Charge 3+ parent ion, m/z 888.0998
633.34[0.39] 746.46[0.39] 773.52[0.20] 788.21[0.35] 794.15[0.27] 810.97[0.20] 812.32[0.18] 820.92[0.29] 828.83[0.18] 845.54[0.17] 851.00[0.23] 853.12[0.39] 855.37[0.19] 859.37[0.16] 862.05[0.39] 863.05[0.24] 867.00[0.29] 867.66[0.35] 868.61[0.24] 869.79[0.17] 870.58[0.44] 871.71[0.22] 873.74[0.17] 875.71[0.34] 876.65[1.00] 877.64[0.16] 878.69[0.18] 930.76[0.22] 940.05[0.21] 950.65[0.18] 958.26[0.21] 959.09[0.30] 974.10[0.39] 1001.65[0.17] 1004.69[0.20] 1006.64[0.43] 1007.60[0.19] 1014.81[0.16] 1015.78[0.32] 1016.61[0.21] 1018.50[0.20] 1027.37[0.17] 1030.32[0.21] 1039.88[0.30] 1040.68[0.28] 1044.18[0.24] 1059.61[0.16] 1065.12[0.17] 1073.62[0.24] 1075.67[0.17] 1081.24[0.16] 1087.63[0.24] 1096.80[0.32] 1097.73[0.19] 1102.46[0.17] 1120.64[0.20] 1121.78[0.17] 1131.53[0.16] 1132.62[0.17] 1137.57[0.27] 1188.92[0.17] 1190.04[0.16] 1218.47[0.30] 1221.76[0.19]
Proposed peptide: SIKDTDDDQLYFTNIFLDETLR (prob. 90%)
Modifications: none
Formula: C118H180N28O42
Precursor mass error: -1.3 ppm
Backbone bonds with an ion: 9 of 21
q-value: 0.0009
Residues whose order the peaks leave open: S1-T5, D6-Q9, Y11-F12, I15-F16, D18-E19, T20-R22
Peak identities:
633.34[0.39][y5] 746.46[0.39][y6] 773.52[0.20][?] 788.21[0.35][?] 794.15[0.27][?] 810.97[0.20][?] 812.32[0.18][?] 820.92[0.29][?] 828.83[0.18][b14^2] 845.54[0.17][?] 851.00[0.23][?] 853.12[0.39][?] 855.37[0.19][?] 859.37[0.16][?] 862.05[0.39][?] 863.05[0.24][?] 867.00[0.29][?] 867.66[0.35][?] 868.61[0.24][?] 869.79[0.17][?] 870.58[0.44][?] 871.71[0.22][?] 873.74[0.17][?] 875.71[0.34][?] 876.65[1.00][?] 877.64[0.16][?] 878.69[0.18][?] 930.76[0.22][?] 940.05[0.21][?] 950.65[0.18][?] 958.26[0.21][?] 959.09[0.30][b16^2] 974.10[0.39][?] 1001.65[0.17][?] 1004.69[0.20][?] 1006.64[0.43][y8] 1007.60[0.19][y8 M+1] 1014.81[0.16][?] 1015.78[0.32][b17^2] 1016.61[0.21][?] 1018.50[0.20][b9] 1027.37[0.17][?] 1030.32[0.21][?] 1039.88[0.30][?] 1040.68[0.28][?] 1044.18[0.24][?] 1059.61[0.16][y17^2] 1065.12[0.17][?] 1073.62[0.24][?] 1075.67[0.17][?] 1081.24[0.16][?] 1087.63[0.24][?] 1096.80[0.32][?] 1097.73[0.19][?] 1102.46[0.17][?] 1120.64[0.20][y9] 1121.78[0.17][y9 M+1] 1131.53[0.16][b10] 1132.62[0.17][?] 1137.57[0.27][b19^2] 1188.92[0.17][?] 1190.04[0.16][?] 1218.47[0.30][?] 1221.76[0.19][y10]

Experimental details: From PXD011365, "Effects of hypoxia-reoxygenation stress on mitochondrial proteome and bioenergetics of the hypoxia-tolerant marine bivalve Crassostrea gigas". The sample under study is from Magallana gigas. Conditions of this sample: material: gill mitochondria; extract: phosphoprotein-enriched mitochondrial proteins. The digest was prepared with trypsin. Fragment m/z values are accurate only to about 0.5.